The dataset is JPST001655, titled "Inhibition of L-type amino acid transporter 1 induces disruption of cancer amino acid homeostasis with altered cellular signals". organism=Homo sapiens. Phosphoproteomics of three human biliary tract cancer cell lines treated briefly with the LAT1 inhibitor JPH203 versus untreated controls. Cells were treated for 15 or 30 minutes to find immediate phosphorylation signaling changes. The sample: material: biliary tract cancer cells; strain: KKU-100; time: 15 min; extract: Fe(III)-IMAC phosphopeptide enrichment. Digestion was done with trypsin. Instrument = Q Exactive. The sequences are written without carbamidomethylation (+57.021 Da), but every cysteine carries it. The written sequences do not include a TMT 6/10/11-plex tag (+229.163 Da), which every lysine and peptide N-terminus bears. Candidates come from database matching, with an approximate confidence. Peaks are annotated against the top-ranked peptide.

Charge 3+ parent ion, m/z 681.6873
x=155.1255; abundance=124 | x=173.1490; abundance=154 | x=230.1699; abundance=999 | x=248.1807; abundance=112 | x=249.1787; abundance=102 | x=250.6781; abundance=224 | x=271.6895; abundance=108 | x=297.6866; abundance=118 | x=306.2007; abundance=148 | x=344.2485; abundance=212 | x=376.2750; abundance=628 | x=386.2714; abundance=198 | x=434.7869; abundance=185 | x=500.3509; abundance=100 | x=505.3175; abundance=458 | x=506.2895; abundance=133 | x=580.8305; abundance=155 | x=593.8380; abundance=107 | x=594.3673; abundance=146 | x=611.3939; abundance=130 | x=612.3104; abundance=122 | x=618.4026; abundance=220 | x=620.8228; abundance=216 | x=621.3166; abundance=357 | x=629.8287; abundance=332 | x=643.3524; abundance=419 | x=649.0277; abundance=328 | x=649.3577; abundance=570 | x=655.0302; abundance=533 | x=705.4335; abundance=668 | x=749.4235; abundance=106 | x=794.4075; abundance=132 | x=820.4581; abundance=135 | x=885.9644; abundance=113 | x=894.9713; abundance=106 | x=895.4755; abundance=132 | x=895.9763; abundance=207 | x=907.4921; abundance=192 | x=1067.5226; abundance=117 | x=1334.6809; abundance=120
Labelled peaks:
  230.1699 cleaved tag
  705.4335 y4
  376.2750 y1
  649.3577 precursor-H3PO4^3+ iso1
  505.3175 y2
  649.0277 precursor-H3PO4^3+
  618.4026 y3
  620.8228 b9-H3PO4^2+
  386.2714 b1
  907.4921 y6
  306.2007 b3-H3PO4^2+
  820.4581 y5
  611.3939 b3-H3PO4
  1334.6809 y10
  1067.5226 y7
  271.6895 b2^2+
Proposed peptide: RRS[+79.9663]PGLCSDSLEK, 99%
Modifications: phosphorylation on S3
Chemical formula: C76[13C]8H146N23[15N]2O29PS
Calculated monoisotopic mass: 2042.0386 Da
Matched intensity: 54%
Cleavages seen: 10 of 12
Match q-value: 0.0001
From protein: Zinc finger protein 318 (ZNF318, Q5VUA4)
Protein's organism: Homo sapiens
Observed mass: 2042.040 Da
Residues the ladder does not order: P4-L6